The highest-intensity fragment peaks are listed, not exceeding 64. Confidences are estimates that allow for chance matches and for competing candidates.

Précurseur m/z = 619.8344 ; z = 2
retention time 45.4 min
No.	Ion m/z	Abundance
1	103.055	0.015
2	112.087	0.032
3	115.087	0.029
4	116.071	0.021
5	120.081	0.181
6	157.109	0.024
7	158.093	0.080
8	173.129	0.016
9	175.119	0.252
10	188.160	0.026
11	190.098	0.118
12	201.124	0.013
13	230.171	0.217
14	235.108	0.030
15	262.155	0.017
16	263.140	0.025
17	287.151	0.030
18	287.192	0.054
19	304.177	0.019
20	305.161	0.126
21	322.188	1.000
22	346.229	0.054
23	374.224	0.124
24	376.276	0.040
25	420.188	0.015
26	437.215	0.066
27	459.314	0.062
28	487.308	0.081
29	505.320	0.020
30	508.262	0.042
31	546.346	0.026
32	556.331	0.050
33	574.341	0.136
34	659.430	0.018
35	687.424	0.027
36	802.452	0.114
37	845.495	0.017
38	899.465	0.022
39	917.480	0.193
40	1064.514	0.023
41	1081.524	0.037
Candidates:
- (+229.16)-GSLSLDDFR, 99%
Elemental formula: C51[13C]4H88N13[15N]O18
Monoisotopic mass: 1237.6506 Da
Mass error: +3.0 ppm
Explained intensity: 86%
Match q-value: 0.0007
Protein match: Sorting nexin-14 (Snx14, G3UX33)
Organism: Mus musculus
Ions assigned:
112.087	imm R-NH3
120.081	imm F
157.109	y1-H2O
158.093	y1-NH3
173.129	SL-CO internal
175.119	y1
201.124	SL internal
230.171	cleaved tag
287.192	b1
304.177	y2-H2O
305.161	y2-NH3
322.188	y2
346.229	a2
374.224	b2
420.188	y3-NH3
437.215	y3
459.314	a3
487.308	b3
546.346	a4
556.331	b4-H2O
574.341	b4
659.430	a5
687.424	b5
802.452	b6
899.465	b7-H2O
917.480	b7

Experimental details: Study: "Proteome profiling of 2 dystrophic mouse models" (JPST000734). The biological source of the sample is Mus musculus. Recorded for this sample: strain: C57BL/6 background; material: tibialis anterior muscle; health: mixed: healthy and Duchenne muscular dystrophy models; time: 80 weeks of age; multiplexed genotypes: wild type, mdx, mdx52 (3 mice each); fraction: IEF fraction 27. enzyme=trypsin. Fragmentation was carried out by HCD, with Q Exactive as the instrument.